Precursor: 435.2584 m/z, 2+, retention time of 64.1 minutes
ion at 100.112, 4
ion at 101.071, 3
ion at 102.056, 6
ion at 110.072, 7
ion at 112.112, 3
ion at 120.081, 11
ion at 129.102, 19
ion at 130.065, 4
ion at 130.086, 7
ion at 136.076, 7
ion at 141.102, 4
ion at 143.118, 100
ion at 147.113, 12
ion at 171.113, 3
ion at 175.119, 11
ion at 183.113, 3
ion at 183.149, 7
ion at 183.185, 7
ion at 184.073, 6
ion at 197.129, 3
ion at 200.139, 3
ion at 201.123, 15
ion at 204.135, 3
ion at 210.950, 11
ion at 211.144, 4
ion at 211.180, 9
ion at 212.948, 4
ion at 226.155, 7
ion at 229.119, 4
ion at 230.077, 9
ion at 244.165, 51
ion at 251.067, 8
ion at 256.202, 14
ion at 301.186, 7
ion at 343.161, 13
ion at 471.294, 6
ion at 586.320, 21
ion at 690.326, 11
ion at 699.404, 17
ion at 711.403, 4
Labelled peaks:
- y1-18, 129.10
- y1-17, 130.09
- a1, 143.12
- y1, 147.11
- b1, 171.11
- internal-LP-28, 183.15
- internal-ID-28, 201.12
- internal-LP, 211.14
- y2-18, 226.16
- internal-ID, 229.12
- internal-DN, 230.08
- y2, 244.17
- a2, 256.20
- internal-IDN, 343.16
- y4, 471.29
- y5, 586.32
- y6, 699.40
Best hit: (cam)-IIDNLPK
Probability correct: 90%
Competing matches: -
Mass error: +0.5 ppm; Backbone bonds with an ion: 5 of 6; Observed mass: 868.502 Da; Residues the ladder does not order: N4-L5

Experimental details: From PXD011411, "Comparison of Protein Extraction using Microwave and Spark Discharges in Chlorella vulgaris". Derived from Chlorella vulgaris. Experimental condition: material: whole cells; treatment: spark discharge; extract: pellet; time: directly processed. Proteolysis was carried out with trypsin. Fragment spectra were generated by HCD and measured on Q Exactive.